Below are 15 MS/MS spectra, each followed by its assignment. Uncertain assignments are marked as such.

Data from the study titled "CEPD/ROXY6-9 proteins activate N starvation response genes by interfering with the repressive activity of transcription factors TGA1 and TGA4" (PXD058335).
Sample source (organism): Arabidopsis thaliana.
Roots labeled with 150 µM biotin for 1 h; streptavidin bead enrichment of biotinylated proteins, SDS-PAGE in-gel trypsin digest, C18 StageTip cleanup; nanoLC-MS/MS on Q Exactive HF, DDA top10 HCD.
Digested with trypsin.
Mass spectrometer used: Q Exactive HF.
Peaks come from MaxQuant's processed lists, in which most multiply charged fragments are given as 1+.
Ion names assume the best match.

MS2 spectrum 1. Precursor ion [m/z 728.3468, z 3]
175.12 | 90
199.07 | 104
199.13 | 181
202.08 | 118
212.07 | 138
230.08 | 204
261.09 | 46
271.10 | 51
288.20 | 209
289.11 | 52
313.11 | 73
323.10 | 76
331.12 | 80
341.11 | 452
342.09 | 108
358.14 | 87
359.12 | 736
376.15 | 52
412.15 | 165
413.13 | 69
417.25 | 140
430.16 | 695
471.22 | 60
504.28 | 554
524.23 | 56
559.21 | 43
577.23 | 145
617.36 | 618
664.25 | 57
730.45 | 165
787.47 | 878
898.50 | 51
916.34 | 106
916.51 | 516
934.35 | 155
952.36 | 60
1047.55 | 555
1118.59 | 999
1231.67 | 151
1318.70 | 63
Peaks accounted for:
y1 175.12
y2 288.20
y3 417.25
y4 504.28
y5 617.36
y6 730.45
y7 787.47
y8 916.51
y9 1047.55
y10 1118.59
y11 1231.67
y12 1318.70
b2 230.08
b3 359.12
b4 430.16
b5 577.23
b6 664.25
b9 952.36
y8-H2O 898.50
b2-H2O 212.07
b3-H2O 341.11
b3-NH3 342.09
b4-H2O 412.15
b4-NH3 413.13
b5-H2O 559.21
b9-H2O 934.35
a2 202.08
a3 331.12
internal ME 261.09
internal SSN-H2O 271.10
internal SSN 289.11
internal SSNS 376.15
Putative peptide: [Formyl]-NSEAFSSNSIAMEGILSELR (confidence 85%)
Chemical formula: C91H147N25O35S | Theoretical neutral mass: 2182.0212 Da | Explained intensity: 92%

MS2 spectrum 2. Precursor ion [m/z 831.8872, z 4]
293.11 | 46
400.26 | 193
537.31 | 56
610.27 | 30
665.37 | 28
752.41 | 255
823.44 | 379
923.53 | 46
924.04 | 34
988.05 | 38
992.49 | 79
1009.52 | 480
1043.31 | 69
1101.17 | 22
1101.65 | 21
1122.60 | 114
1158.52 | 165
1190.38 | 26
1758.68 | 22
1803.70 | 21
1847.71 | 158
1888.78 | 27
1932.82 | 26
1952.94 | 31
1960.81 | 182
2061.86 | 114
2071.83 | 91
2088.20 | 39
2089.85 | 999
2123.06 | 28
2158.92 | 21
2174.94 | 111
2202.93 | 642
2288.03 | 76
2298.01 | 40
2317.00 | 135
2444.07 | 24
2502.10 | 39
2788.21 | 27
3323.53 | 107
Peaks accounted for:
y4 400.26
y5 537.31
y6 665.37
y7 752.41
y8 823.44
y9 1009.52
y10 1122.60
b8 1043.31
b9 1190.38
b16 1847.71
b17 1960.81
b18 2089.85
b19 2202.93
b21 2502.10
b24 2788.21
y9-NH3 992.49
b15-H2O 1758.68
b18-H2O 2071.83
b20-H2O 2298.01
a17 1932.82
a18 2061.86
a19 2174.94
Putative peptide: SNTTYC[Carbamidomethyl]YDFPLAFGTALELLWASQHPGVK with a calcium ion in place of two protons (+37.947 Da); the site is not settled (confidence 40%)

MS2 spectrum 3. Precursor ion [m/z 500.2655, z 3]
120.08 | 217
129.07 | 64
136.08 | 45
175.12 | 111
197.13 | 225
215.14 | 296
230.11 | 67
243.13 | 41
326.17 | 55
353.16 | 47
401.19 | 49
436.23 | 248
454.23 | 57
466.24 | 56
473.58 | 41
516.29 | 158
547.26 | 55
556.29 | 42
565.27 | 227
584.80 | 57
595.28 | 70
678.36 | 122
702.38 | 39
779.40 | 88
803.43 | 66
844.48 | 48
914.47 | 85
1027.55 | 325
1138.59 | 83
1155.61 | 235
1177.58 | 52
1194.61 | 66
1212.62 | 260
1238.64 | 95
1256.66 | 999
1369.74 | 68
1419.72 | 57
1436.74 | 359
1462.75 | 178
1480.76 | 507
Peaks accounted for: nothing assigned
Putative peptide: unidentified

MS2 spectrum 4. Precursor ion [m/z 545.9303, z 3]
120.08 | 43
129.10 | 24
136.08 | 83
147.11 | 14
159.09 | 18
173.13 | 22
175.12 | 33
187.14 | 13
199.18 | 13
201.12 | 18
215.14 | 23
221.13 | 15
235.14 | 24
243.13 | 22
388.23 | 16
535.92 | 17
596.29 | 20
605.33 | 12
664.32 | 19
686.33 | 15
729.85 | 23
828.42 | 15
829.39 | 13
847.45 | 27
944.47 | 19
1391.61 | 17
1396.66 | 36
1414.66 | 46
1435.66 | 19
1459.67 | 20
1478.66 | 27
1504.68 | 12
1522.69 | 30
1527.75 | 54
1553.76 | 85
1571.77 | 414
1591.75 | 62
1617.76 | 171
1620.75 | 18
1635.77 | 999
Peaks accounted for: nothing assigned
Putative peptide: not identified

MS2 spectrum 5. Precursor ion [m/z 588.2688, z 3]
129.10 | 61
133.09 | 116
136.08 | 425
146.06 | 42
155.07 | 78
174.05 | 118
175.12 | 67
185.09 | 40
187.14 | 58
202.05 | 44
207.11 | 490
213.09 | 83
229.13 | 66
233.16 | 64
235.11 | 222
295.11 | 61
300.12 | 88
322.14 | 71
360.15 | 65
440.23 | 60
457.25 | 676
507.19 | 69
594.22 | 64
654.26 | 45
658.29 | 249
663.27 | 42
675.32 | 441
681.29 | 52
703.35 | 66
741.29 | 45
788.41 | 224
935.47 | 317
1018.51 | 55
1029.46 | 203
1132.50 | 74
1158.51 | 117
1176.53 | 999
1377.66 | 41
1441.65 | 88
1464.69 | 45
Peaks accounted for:
y1 175.12
y4 457.25
y4++ 229.13
y5 675.32
y6 788.41
y7 935.47
y11 1441.65
b2 235.11
b3 322.14
b6 681.29
y4-NH3 440.23
y5-NH3 658.29
y8-CH4SO 1018.51
y11-CH4SO 1377.66
y12-CH4SO 1464.69
b6-H2O 663.27
a2 207.11
internal SP 185.09
internal PD 213.09
internal FM[Oxidation] 295.11
internal SPD 300.12
internal PDF 360.15
internal PDFM[Oxidation] 507.19
internal PDFM[Oxidation]F 654.26
immonium Y 136.08
Putative peptide: AYSPDFM[Oxidation]FIW[Dioxidation]PNAR (confidence 90%)
Chemical formula: C82H111N19O23S | Theoretical neutral mass: 1761.7821 Da | Explained intensity: 66%

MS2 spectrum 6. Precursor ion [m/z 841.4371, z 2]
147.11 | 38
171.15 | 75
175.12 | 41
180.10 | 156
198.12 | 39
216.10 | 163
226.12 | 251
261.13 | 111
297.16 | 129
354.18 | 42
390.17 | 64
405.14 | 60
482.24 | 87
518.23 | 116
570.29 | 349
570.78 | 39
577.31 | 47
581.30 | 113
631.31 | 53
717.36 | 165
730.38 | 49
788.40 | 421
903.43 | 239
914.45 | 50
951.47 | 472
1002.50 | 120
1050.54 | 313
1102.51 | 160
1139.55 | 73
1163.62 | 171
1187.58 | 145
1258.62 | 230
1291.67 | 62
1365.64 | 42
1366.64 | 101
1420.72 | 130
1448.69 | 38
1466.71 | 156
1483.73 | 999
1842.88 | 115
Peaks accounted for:
y1 147.11
y6 570.29
y7 717.36
y8 903.43
y9 1002.50
y11 1187.58
y12 1258.62
y14 1483.73
y14-NH3 1466.71
a2 171.15
internal PQ-CO 198.12
internal PQ 226.12
internal PQA 297.16
internal PQAG 354.18
internal PQAGQ 482.24
internal PQAGQV 581.30
Putative peptide: VVPQAGQVWFPD[Dehydrated]SAAK (confidence 75%); else VVPQAGQVWFPDS[Dehydrated]AAK (confidence 10%)

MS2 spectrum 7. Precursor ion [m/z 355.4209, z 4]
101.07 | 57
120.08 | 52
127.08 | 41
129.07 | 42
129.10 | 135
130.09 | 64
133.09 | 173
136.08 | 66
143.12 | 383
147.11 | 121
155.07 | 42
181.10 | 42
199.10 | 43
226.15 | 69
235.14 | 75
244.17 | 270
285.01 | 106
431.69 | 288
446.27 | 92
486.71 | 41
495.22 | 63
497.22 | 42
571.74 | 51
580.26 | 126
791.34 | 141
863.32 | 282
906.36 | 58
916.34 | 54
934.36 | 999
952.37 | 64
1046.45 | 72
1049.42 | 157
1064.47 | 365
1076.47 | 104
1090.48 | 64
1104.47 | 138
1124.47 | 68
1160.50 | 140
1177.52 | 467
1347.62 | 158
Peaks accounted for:
y1 147.11
y2 244.17
y8++ 495.22
y9 1090.48
y10 1177.52
y12 1347.62
b2 129.07
b9 934.36
y1-H2O 129.10
y1-NH3 130.09
y2-H2O 226.15
y8-NH3++ 486.71
y10-NH3 1160.50
y10-H2O++ 580.26
b9-H2O 916.34
a2 101.07
a9 906.36
immonium F 120.08
Putative peptide: AGISTGFFDLQPK with a calcium ion in place of two protons (+37.947 Da) (unlocalised) (confidence 90%)

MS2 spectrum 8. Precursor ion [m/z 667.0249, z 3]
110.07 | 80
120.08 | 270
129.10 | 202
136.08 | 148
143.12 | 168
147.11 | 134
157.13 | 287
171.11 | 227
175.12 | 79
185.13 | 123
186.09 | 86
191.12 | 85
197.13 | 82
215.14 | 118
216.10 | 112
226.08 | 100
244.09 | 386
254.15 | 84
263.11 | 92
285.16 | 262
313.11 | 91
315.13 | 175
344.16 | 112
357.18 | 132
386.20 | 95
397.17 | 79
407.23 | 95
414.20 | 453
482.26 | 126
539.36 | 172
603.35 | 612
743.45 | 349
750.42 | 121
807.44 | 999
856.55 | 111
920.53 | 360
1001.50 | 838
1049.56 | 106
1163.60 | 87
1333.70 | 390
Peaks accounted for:
y1 147.11
y8 1001.50
b2 185.13
b4 414.20
y1-H2O 129.10
b4-NH3 397.17
a2 157.13
a4 386.20
internal GVP 254.15
immonium H 110.07
immonium Y 136.08
Putative peptide: ALNDTIITGVPT[Formyl]TINYHK (confidence 20%); else ALNDTIITGVPTT[Formyl]INYHK (confidence 20%)

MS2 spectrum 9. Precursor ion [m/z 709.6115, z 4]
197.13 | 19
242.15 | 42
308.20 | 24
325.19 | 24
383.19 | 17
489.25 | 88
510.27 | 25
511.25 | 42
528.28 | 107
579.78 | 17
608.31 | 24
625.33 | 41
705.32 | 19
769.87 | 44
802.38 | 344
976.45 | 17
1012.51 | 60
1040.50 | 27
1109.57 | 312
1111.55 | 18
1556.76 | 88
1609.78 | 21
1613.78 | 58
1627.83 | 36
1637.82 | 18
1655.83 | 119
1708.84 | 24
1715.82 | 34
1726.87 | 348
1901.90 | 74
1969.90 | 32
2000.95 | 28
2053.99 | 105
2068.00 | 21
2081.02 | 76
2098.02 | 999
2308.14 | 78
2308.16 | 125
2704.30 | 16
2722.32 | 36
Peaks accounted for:
y4 489.25
y6 705.32
y7 802.38
y9 1012.51
y10 1109.57
y18 1901.90
y19 2000.95
y20 2098.02
y22 2308.16
y27 2722.32
b3 242.15
b6 528.28
b7 625.33
b16 1556.76
b17 1655.83
b18 1726.87
y20-H2O++ 1040.50
b6-H2O 510.27
b6-NH3 511.25
b7-NH3 608.31
b17-H2O 1637.82
b18-H2O 1708.84
a17 1627.83
internal PV 197.13
internal PIP 308.20
internal NPI 325.19
Putative peptide: IGAATNPIPVADISPTVAPPIPSEPMNK and a calcium ion in place of two protons (+37.947 Da), position not fixed by the fragments (confidence 90%)

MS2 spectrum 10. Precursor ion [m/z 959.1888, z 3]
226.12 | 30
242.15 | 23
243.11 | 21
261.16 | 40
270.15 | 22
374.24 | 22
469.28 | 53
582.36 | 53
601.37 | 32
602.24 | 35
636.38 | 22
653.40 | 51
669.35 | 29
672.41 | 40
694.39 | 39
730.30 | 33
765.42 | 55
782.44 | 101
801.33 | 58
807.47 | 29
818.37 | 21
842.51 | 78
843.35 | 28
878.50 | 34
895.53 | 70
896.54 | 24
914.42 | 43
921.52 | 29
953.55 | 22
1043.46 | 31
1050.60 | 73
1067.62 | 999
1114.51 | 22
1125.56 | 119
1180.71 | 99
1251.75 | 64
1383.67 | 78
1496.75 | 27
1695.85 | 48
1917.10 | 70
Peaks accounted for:
y2 261.16
y3 374.24
y5 601.37
y6 672.41
y8 842.51
y10 1067.62
y11 1180.71
y12 1251.75
b4 469.28
b5 582.36
b6 653.40
b7 782.44
b8 895.53
b13 1383.67
b14 1496.75
b16 1695.85
y9-NH3 953.55
y10-NH3 1050.60
b6-NH3 636.38
b7-NH3 765.42
b8-NH3 878.50
internal PQ 226.12
internal QL 242.15
internal NQ 243.11
Putative peptide: LLNQLAEIGNS[Formyl]SDLQALPQGLANLLNK (confidence 45%); else LLNQLAEIGNSS[Formyl]DLQALPQGLANLLNK (confidence 45%)

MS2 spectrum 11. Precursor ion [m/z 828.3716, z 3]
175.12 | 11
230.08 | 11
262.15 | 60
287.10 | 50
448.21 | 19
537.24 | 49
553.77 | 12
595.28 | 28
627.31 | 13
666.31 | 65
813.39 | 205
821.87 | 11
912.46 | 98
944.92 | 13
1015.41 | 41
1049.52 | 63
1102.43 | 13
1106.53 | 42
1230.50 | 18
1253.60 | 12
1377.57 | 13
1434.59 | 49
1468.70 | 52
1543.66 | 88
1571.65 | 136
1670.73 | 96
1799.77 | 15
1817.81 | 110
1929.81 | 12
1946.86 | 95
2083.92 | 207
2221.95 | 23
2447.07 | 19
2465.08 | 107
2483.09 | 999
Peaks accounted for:
y1 175.12
y2 262.15
y4 448.21
y5 595.28
y7 813.39
y8 912.46
y9 1049.52
y10 1106.53
y10++ 553.77
y11 1253.60
y11++ 627.31
y13 1468.70
y17 1946.86
y18 2083.92
b3 230.08
b4 287.10
b6 537.24
b10 1015.41
b11 1102.43
b12 1230.50
b13 1377.57
b14 1434.59
b15 1571.65
b16 1670.73
b18++ 944.92
b21 2221.95
b17-H2O 1799.77
a15 1543.66
precursor 2483.09
Putative peptide: [Formyl]-SGGGIHEFSDSQFGHVFAFGESR (confidence 85%)
Chemical formula: C110H151N31O36 | Theoretical neutral mass: 2482.0938 Da | Explained intensity: 89%

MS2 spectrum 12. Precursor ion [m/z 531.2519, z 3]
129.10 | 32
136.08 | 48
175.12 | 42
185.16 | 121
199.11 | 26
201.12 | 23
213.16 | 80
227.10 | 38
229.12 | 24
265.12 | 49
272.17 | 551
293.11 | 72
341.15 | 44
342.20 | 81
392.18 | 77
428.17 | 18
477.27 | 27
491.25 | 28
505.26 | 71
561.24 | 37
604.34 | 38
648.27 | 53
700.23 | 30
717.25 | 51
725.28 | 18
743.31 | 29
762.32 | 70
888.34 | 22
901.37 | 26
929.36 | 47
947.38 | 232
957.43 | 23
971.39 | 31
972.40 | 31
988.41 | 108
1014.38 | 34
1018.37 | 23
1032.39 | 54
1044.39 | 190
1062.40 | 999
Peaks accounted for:
y1 175.12
y2 272.17
y4 561.24
y5 648.27
y6 762.32
y8 988.41
b2 213.16
b3 342.20
b4 505.26
b5 604.34
y8-NH3 971.39
a2 185.16
a4 477.27
internal PEN 341.15
internal VEY 392.18
internal PENS 428.17
internal VEYV 491.25
internal PENSC[Propionamide]D 717.25
immonium Y 136.08
y8-NH3 iso1 972.40
Putative peptide: IVEYVPENSC[Propionamide]DPR (confidence 75%)

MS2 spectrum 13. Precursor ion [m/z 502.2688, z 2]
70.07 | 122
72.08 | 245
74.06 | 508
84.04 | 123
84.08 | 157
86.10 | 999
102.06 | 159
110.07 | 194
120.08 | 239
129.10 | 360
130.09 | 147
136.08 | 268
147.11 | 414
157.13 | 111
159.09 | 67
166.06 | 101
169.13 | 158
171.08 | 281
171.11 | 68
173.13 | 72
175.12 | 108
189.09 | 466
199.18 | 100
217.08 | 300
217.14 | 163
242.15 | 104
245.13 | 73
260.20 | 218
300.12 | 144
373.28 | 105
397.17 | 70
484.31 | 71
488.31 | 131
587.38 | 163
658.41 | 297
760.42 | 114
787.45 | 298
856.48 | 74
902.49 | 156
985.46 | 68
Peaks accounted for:
y1 147.11
y2 260.20
y3 373.28
y4 488.31
y5 587.38
y6 658.41
y7 787.45
y8 902.49
b2 217.08
y1-H2O 129.10
y1-NH3 130.09
a1 74.06
a2 189.09
internal AV 171.11
immonium V 72.08
immonium E-H2O 84.04
immonium K-NH3 84.08
immonium L/I 86.10
immonium E 102.06
Putative peptide: TS[Formyl]EAVDILK (confidence 65%); else [Formyl]-TSEAVDILK (confidence 15%); else T[Formyl]SEAVDILK (confidence 10%)

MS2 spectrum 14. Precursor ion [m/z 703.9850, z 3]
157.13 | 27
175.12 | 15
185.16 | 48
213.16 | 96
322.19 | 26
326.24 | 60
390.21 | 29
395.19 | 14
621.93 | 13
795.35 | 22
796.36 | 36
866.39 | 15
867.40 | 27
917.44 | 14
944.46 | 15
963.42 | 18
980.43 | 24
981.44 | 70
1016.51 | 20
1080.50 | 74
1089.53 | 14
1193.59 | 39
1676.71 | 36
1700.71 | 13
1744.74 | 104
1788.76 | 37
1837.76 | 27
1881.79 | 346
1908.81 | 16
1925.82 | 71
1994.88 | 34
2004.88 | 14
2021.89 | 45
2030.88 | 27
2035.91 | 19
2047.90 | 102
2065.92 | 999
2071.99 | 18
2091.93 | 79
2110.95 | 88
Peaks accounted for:
y1 175.12
y3 390.21
y17 1788.76
y18 1925.82
y18++ 963.42
b3 322.19
b12 1193.59
y18-NH3 1908.81
y19-NH3 2021.89
a2 157.13
Putative peptide: AIHGGNFQGTPIGVSMDNTR with a calcium ion in place of two protons (+37.947 Da); the site is not settled (confidence 40%)

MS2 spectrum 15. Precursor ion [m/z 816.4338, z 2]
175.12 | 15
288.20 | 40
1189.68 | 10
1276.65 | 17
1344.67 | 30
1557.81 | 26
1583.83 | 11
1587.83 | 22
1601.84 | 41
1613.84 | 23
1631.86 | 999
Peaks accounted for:
y1 175.12
y2 288.20
y12 1276.65
b13 1344.67
precursor 1631.86
Putative peptide: LLEEAPSPALTAELR, carrying a sodium ion in place of a proton (+21.982 Da) at an undetermined site (confidence 40%)